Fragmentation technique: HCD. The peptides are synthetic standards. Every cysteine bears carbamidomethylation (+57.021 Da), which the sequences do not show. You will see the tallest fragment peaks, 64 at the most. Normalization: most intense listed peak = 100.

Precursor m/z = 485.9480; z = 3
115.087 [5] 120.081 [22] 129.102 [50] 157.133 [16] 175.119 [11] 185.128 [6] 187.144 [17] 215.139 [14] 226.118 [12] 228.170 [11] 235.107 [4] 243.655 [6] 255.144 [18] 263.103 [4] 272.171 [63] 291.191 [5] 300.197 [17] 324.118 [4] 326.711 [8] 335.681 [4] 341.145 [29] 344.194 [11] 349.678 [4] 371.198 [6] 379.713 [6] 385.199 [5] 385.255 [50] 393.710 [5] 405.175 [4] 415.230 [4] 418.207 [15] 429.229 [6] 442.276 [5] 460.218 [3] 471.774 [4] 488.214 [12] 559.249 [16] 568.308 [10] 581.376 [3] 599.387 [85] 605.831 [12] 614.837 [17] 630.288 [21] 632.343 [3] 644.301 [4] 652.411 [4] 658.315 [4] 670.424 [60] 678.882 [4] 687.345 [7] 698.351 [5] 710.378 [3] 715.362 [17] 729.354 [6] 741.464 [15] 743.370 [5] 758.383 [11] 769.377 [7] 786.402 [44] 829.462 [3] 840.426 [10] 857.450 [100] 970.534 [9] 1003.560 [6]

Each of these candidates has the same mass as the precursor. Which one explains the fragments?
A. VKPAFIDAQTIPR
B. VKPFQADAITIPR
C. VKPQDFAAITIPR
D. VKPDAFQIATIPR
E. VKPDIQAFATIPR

C fits best. Matching the b and y ions to the spectrum gives 8 for A, 15 for B, 17 for C, 11 for D and 8 for E.

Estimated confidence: secure
Fragment assignments:
mz,ion
120.081,F immonium
157.133,int AI-CO
175.119,y1
185.128,int AI
187.144,int IT-CO
215.139,int IT
226.118,int PQ
228.170,b2
235.107,int DF-CO
243.655,y4 2+
255.144,y2-NH3
263.103,int DF
272.171,y2
291.191,y5-H2O 2+
300.197,y5 2+
326.711,y6-H2O 2+
341.145,int PQD
349.678,b6-NH3 2+
385.199,b7-NH3 2+
385.255,y3
393.710,b7 2+
405.175,int DFAA
429.229,b8 2+
488.214,int PQDF
559.249,int PQDFA
568.308,b5
581.376,y5-H2O
599.387,y5
605.831,y11-H2O 2+
614.837,y11 2+
630.288,int PQDFAA
652.411,y6-H2O
670.424,y6
678.882,y12 2+
698.351,b6-NH3
741.464,y7
840.426,b8-NH3
857.450,b8
970.534,b9
1003.560,y9